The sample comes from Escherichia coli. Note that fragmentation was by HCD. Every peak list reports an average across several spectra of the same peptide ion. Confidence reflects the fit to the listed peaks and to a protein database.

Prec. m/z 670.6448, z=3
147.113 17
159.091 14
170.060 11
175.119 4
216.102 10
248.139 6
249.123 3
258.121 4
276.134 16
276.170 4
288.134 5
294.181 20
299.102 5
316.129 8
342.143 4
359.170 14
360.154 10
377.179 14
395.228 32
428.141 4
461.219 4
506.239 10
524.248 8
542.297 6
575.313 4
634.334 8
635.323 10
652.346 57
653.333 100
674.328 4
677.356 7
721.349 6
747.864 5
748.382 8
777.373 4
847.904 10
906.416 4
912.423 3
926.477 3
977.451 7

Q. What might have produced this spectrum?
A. WEAEFAGNKAESDTAQQK - 0.99

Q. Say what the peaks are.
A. y1 (147.113) | W immonium (159.091) | internal FAG (276.134) | a2 (288.134) | b2 (316.129) | a3 (359.170) | y5 (575.313) | y13++ (674.328) | y14++ (747.864) | y7 (777.373) | y16++ (847.904) | y8 (906.416) | y17++ (912.423) | y9 (977.451)

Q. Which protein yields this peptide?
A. Outer membrane porin PhoE (phoE, P02932), residues 77 to 94.

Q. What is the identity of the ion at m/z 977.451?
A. The peak at m/z 977.451 is the ion y9, which here means the last 9 residues (AESDTAQQK), charge 1+.